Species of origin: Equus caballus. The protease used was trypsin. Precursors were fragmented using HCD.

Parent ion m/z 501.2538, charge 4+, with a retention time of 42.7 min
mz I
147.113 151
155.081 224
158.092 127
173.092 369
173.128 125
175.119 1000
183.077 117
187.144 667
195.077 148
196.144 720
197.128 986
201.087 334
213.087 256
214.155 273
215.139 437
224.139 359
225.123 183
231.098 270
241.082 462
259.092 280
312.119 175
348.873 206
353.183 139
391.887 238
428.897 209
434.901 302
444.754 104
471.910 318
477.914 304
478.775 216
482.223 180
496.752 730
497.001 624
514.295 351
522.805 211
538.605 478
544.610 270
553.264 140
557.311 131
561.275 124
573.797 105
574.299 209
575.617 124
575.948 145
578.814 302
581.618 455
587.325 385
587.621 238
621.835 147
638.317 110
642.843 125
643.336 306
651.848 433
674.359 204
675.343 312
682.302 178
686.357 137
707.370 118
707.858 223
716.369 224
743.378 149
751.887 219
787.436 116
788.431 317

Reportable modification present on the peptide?
No modifications to list.

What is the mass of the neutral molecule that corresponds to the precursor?
2000.986 Da. Working: subtract the proton mass 1.00728 from the m/z, then multiply by 4.

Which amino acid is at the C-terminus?
Arginine (R)

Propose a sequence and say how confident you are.
1. QLEEAEEEASRAQTVRR [0.99]

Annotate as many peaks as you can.
- y1-NH3, 158.092
- internal EA-CO, 173.092
- y1, 175.119
- internal EA-H2O, 183.077
- internal EA, 201.087
- a2, 214.155
- b2-H2O, 224.139
- b2-NH3, 225.123
- internal EE-CO, 231.098
- internal EE-H2O, 241.082
- internal EE, 259.092
- y9^3, 348.873
- b3-H2O, 353.183
- y10^3, 391.887
- y11^3, 434.901
- y12^3, 477.914
- y8-NH3^2, 478.775
- b4-H2O, 482.223
- precursor-H2O^4, 496.752
- precursor-NH3^4, 497.001
- y9-NH3^2, 514.295
- y9^2, 522.805
- y14^3, 544.610
- b5-H2O, 553.264
- y10-NH3^2, 578.814
- y10^2, 587.325
- y15^3, 587.621
- y11-H2O^2, 642.843
- y11-NH3^2, 643.336
- y11^2, 651.848
- b6-H2O, 682.302
- y12-H2O^2, 707.370
- y12-NH3^2, 707.858
- y12^2, 716.369
- y13-NH3^2, 743.378
- y13^2, 751.887

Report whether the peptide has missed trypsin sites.
2, after R11 and R16.

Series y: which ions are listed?
y1, y9, y10, y11, y12, y13, y14 and y15.

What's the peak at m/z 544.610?
m/z 544.610 is y14^3: the last 14 residues (EAEEEASRAQTVRR), charge 3+.

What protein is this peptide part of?
Myosin heavy chain 14 (MYH14, A0A9L0STC4), residues 1988 to 2004.